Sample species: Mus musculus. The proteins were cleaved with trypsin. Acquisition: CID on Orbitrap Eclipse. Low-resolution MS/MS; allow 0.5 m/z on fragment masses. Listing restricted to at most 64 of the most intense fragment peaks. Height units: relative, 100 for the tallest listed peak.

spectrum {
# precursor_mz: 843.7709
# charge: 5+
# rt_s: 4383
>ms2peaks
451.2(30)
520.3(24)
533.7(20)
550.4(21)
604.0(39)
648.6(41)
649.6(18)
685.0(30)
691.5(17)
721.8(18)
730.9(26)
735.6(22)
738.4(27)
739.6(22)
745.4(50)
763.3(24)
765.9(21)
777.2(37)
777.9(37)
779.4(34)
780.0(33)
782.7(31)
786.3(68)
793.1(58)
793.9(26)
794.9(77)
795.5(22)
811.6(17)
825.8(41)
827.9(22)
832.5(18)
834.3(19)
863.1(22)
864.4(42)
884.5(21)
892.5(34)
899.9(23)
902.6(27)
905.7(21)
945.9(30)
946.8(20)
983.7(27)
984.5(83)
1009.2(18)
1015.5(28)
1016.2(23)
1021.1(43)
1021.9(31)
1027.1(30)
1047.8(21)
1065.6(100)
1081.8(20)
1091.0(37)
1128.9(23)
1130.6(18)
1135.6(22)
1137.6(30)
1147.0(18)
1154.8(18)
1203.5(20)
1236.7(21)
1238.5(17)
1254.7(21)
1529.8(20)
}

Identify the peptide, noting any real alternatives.
(+304.21)-DLDEDEDEDEDDVGEHEDDHPGMEVVLHEDK(+304.21)
Posterior probability: 0.99

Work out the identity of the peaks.
y1 at 451.2 | y4 at 832.5 | y13(2+) at 905.7 | y18(3+) at 793.1 | y19(2+) at 1238.5 | y23(3+) at 984.5 | y25(3+) at 1065.6 | y27(3+) at 1147.0 | b3 at 648.6 | b5 at 892.5 | b16(2+) at 1081.8 | b18(2+) at 1203.5 | b26(3+) at 1091.0 | b27(3+) at 1128.9 | y5 or y22(3+) at 945.9 | b3 iso1 at 649.6

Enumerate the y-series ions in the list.
y1, y4, y13, y18, y19, y23, y25 and y27.

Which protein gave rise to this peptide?
116 kDa U5 small nuclear ribonucleoprotein component (Eftud2, O08810), residues 32 to 62.

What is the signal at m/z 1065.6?
m/z 1065.6 represents y25(3+), namely the last 25 residues (DEDEDDVGEHEDDHPGMEVVLHEDK), charge 3+.